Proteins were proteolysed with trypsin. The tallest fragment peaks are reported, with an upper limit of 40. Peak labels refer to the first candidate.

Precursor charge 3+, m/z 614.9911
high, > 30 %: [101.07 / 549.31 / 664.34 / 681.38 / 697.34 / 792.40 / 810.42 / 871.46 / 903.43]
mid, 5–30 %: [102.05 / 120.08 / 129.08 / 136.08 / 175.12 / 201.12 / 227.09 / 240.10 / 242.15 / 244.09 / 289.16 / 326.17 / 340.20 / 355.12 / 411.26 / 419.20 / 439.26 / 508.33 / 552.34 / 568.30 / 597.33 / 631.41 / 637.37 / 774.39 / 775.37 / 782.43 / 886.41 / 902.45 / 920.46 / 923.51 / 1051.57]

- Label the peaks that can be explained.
  y1 (175.12); y2 (289.16); y4 (549.31); y5 (664.34); y6 (792.40); y7 (920.46); b4 (439.26); b5 (552.34); b6 (681.38); b7 (810.42); b8 (923.51); b9 (1051.57); y3-NH3 (419.20); y6-H2O (774.39); y6-NH3 (775.37); y7-H2O (902.45); y7-NH3 (903.43); a4 (411.26); a7 (782.43); internal LQ (242.15); internal QD (244.09); internal PEV (326.17); internal PEVLE (568.30); internal PEVLEE (697.34); imm(Q) (101.07); imm(E) (102.05); imm(F) (120.08)

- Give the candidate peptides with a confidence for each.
  IPEVLEELQQDLFNR
ID confidence: 99%

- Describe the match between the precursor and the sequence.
  Theory gives m/z 614.9914; the error is then -0.5 ppm.

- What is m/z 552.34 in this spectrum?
  The signal at m/z 552.34 corresponds to b5, namely the first 5 residues (IPEVL), charge 1+.

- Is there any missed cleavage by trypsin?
  No site was missed.

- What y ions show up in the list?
  y1, y2, y4, y5, y6 and y7.